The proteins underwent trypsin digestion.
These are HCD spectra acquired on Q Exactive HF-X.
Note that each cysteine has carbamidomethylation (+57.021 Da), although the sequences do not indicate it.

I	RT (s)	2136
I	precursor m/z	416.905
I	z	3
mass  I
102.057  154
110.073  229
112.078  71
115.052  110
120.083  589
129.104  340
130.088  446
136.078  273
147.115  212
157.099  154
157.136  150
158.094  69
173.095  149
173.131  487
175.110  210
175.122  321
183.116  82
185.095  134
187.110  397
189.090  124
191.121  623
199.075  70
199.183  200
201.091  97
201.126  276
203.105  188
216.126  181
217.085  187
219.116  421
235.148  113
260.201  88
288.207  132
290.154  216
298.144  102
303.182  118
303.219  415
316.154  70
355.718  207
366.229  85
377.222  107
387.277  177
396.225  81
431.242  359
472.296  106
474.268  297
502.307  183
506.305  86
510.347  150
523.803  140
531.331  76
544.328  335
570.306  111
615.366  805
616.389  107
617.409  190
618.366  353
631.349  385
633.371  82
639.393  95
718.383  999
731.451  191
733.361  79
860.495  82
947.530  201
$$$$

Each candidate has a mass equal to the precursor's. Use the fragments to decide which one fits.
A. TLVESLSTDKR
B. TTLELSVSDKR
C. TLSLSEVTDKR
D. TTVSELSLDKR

Best fit: D

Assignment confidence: secure, 99%
Peak identities:
mz,ion
102.057,imm E
158.094,y1-NH3
175.110,a2
175.122,y1
185.095,b2-H2O
203.105,b2
303.219,y2
366.229,y6++
474.268,y8++
523.803,y9++
531.331,y4
618.366,y5
731.451,y6
860.495,y7
947.530,y8